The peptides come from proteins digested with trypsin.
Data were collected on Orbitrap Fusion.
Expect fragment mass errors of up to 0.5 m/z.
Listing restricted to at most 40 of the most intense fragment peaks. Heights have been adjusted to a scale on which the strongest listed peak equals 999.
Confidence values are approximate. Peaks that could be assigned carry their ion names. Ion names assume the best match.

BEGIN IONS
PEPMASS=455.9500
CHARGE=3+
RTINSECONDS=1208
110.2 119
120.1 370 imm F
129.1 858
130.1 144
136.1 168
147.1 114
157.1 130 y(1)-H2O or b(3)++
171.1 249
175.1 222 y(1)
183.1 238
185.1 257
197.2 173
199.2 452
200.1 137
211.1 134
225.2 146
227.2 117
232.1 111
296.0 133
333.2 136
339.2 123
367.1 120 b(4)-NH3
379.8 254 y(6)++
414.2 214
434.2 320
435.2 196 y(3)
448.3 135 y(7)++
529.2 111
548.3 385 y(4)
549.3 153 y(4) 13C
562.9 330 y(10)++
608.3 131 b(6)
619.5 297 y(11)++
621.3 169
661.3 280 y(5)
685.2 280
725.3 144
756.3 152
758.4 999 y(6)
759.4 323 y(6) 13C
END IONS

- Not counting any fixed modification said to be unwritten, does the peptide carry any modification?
  None.

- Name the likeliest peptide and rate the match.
  KLAASHPLLFLR, probability 99%

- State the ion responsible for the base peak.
  m/z 758.4, ion y(6), the last 6 residues (PLLFLR), charge 1+.

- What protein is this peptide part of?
  Integrator complex subunit 1 (IntS1, Q9W1C5, Drosophila melanogaster), residues 1690 to 1701.